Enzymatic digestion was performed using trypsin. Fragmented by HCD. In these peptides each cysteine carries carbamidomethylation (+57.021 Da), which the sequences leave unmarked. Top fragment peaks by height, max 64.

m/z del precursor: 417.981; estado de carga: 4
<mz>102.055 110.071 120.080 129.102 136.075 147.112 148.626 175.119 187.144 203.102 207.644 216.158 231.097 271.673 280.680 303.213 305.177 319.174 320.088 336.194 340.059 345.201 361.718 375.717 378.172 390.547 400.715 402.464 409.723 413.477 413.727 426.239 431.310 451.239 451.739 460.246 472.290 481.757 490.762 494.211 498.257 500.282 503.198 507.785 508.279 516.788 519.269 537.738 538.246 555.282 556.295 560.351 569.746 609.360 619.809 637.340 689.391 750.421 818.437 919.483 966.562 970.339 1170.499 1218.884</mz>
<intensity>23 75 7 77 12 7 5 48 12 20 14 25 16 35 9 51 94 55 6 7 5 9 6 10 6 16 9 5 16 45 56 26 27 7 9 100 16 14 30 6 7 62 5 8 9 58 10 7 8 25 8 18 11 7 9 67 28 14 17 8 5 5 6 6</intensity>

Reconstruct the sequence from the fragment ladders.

The 4+ precursor at m/z 417.981 corresponds to a neutral mass of 1667.895 Da.

y series read C-terminus first; origin at water plus a proton (19.018):
y1 175.119: +156.101 = R
y2 303.213: +128.094 = K
y3 431.310: +128.097 = K
y4 560.351: +129.041 = E
y5 689.391: +129.040 = E
y6 818.437: +129.046 = E
y7 919.483: +101.046 = T
What remains between the final y ion and the whole peptide (MH+)? 749.42 = a gap (residues unknown)

With a proton (1.007) as the starting point, the b ladder from the N-terminus reads:
b ion 500.282: +499.275 = a gap (residues unknown)
b ion 637.340: +137.058 = H
b ion 750.421: +113.081 = L/I

Together the steps give (499.275 Da)HLTEEEKKR, with each open stretch written as its mass. I and L are not distinguished.

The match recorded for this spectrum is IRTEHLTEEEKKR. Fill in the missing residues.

Gap 499.275 -> IRTE (499.275)
Its calculated mass is 1667.895 Da, and the precursor gives 1667.895.

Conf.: firm
Fragment annotation: 460.246 [y7 2+], 110.071 [immonium H], 637.340 [b5], 500.282 [b4], 516.788 [y8 2+], 413.727 [precursor-NH3 4+], 319.174 [b5 2+], 303.213 [y2], 175.119 [y1], 413.477 [precursor-H2O 4+], 271.673 [y4-H2O 2+], 490.762 [b8 2+], 689.391 [y5], 431.310 [y3], 426.239 [b7 2+], 216.158 [y3 2+], 555.282 [b9 2+], 102.055 [immonium E], 203.102 [int TE-CO], 560.351 [y4], 818.437 [y6], 390.547 [y9 3+], 409.723 [y6 2+], 231.097 [int TE], 472.290 [a4], 481.757 [b8-H2O 2+], 750.421 [b6], 207.644 [y3-NH3 2+], 375.717 [b6 2+], 280.680 [y4 2+], 619.809 [b10 2+], 345.201 [y5 2+], 508.279 [y8-NH3 2+], 400.715 [y6-H2O 2+], 919.483 [y7], 507.785 [y8-H2O 2+], 451.239 [y7-H2O 2+], 336.194 [y5-H2O 2+]